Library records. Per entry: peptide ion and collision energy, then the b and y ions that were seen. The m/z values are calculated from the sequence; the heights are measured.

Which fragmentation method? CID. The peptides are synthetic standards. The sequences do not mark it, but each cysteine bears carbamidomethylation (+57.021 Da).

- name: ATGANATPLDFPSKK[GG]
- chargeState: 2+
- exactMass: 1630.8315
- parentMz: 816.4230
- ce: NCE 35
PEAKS
261.156: 4 [y1]
389.251: 5 [y2]
415.194: 4 [b5]
476.283: 3 [y3]
486.231: 3 [b6]
573.336: 35 [y4]
587.278: 9 [b7]
666.351: 2 [y11^2]
701.870: 1 [y12^2]
720.404: 34 [y5]
730.381: 8 [y13^2]
780.904: 3 [y14^2]
797.415: 2 [b9]
835.431: 7 [y6]
912.442: 12 [b10]
948.515: 2 [y7]
1045.568: 100 [y8]
1059.510: 7 [b11]
1146.615: 22 [y9]
1217.652: 6 [y10]
1243.595: 1 [b13]
1331.695: 4 [y11]
1371.690: 4 [b14]
//

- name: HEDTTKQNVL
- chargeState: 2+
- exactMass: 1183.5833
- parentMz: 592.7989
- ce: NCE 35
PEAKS
231.170: 3 [y2]
267.109: 22 [b2]
382.136: 10 [b3]
420.696: 6 [b7^2]
473.272: 3 [y4]
477.717: 12 [b8^2]
483.183: 10 [b4]
524.269: 2 [y9^2]
527.252: 100 [b9^2]
584.231: 75 [b5]
601.367: 13 [y5]
702.414: 4 [y6]
712.326: 13 [b6]
803.462: 11 [y7]
840.385: 5 [b7]
918.489: 27 [y8]
954.428: 2 [b8]
1047.532: 16 [y9]
//

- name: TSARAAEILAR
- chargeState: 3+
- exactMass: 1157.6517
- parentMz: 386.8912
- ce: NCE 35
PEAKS
175.119: 3 [y1]
180.124: 3 [y3^2]
189.087: 14 [b2]
236.666: 11 [y4^2]
246.156: 28 [y2]
279.653: 6 [b6^2]
336.706: 6 [y6^2]
344.175: 23 [b7^2]
359.240: 54 [y3]
372.224: 3 [y7^2]
400.717: 17 [b8^2]
450.275: 5 [y8^2]
457.259: 11 [b9^2]
472.324: 28 [y4]
485.793: 100 [y9^2]
529.309: 26 [y10^2]
558.299: 6 [b6]
601.367: 9 [y5]
687.342: 20 [b7]
800.426: 6 [b8]
//

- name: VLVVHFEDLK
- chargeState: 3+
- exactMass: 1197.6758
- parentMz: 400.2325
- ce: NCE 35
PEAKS
147.113: 1 [y1]
213.160: 24 [b2]
260.197: 36 [y2]
312.228: 3 [b3]
394.701: 2 [y6^2]
444.235: 11 [y7^2]
470.250: 40 [b8^2]
493.769: 100 [y8^2]
550.311: 29 [y9^2]
651.335: 2 [y5]
788.394: 1 [y6]
//